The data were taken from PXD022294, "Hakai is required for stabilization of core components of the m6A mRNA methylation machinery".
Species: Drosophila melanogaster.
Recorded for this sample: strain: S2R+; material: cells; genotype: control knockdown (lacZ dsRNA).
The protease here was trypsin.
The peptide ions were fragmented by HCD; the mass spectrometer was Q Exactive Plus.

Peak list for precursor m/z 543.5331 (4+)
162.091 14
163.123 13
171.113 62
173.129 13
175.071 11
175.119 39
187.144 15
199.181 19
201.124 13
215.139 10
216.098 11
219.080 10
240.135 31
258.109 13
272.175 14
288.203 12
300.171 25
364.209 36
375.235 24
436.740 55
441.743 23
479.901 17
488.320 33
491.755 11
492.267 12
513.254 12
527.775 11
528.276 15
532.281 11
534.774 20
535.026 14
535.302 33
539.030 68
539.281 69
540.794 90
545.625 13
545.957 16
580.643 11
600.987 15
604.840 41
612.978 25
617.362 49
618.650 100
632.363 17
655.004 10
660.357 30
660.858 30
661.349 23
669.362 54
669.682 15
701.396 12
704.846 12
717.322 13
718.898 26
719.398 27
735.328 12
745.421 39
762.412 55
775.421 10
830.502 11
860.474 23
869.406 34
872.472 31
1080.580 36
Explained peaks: 175.12 = y1 | 288.20 = y2 | 375.24 = y3 | 488.32 = y4 | 617.36 = y5 | 745.42 = y6 | 441.74 = y7++ | 492.27 = y8++ | 1080.58 = y9 | 540.79 = y9++ | 604.84 = y10++ | 669.36 = y11++ | 718.90 = y12++ | 762.41 = y13++ | 618.65 = y16+++ | 661.35 = y17+++ | 735.33 = b6 | 364.21 = y6-H2O++ | 532.28 = y9-NH3++ | 660.36 = y11-H2O++ | 300.17 = b2-H2O | 717.32 = b6-H2O | 704.85 = b12-H2O++ | 162.09 = a1 | 539.03 = p-H2O++++ | 539.28 = p-NH3++++ | 173.13 = int(LS-CO) | 201.12 = int(LS) | 216.10 = int(SQ) | 258.11 = int(QE) | 660.86 = y11-H2O++ isotope | 719.40 = y12++ isotope
Proposed peptide: [Acetyl]-FKDSQSVEKPTHQELSLR
Confidence in the match: 80%
Could also be: -
Observed mass: 2170.103 Da